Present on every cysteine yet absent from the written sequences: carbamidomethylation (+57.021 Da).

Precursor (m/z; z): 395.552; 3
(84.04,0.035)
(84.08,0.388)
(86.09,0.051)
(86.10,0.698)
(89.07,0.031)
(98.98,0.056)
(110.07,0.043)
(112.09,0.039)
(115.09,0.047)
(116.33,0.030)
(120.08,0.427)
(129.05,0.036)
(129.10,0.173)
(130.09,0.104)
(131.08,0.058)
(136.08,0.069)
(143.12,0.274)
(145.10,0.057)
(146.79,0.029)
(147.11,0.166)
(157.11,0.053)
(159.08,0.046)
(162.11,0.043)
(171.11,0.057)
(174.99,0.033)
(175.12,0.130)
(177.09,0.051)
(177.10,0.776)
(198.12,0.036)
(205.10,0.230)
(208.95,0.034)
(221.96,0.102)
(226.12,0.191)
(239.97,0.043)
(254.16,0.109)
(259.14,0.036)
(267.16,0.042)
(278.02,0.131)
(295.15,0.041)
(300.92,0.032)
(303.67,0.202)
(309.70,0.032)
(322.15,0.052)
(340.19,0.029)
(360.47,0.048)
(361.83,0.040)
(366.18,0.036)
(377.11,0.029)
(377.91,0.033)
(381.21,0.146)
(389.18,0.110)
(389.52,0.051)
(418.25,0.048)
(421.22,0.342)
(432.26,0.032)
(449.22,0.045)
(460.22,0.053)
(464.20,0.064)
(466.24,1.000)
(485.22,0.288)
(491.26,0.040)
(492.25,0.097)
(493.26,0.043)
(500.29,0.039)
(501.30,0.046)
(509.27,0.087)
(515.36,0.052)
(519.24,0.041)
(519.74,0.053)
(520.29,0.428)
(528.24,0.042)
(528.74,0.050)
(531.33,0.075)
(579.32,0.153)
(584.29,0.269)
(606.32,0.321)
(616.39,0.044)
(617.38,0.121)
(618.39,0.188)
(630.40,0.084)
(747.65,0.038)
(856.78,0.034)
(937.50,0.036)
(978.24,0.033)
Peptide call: RPPDLPQYAK
ID confidence: 99%
Theoretical neutral mass: 1183.6350 Da; Matched intensity: 40%; Backbone bonds with an ion: 6 of 9; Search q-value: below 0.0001; Protein: DJ-1/PfpI domain-containing protein (BATR1942_13410, A0ABM5M0R4); Organism: Bacillus atrophaeus; Order taken from the database: R1-P2, P3-D4, Y8-A9
Assignments:
84.04  imm. Q-NH3
84.08  imm. K-NH3
86.10  imm. L/I
112.09  imm. R-NH3
129.10  y1-H2O
130.09  y1-NH3
136.08  imm. Y
147.11  y1
254.16  b2
295.15  y5-NH3++
303.67  y5++
381.21  y3
389.18  int. PQY
449.22  b4-NH3
460.22  int. PQYA
466.24  b4
491.26  y4-H2O
492.25  y4-NH3
509.27  y4
579.32  b5
606.32  y5

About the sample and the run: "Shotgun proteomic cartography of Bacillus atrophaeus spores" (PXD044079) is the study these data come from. Source species: Bacillus atrophaeus ATCC 9372. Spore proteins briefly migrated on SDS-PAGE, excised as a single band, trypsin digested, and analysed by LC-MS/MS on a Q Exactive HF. Conditions of this sample: strain: ATCC 9372; material: spores; extract: SDS-PAGE single band, trypsin digest. Protein cleavage by trypsin. Measurements were performed with Q Exactive HF as the instrument.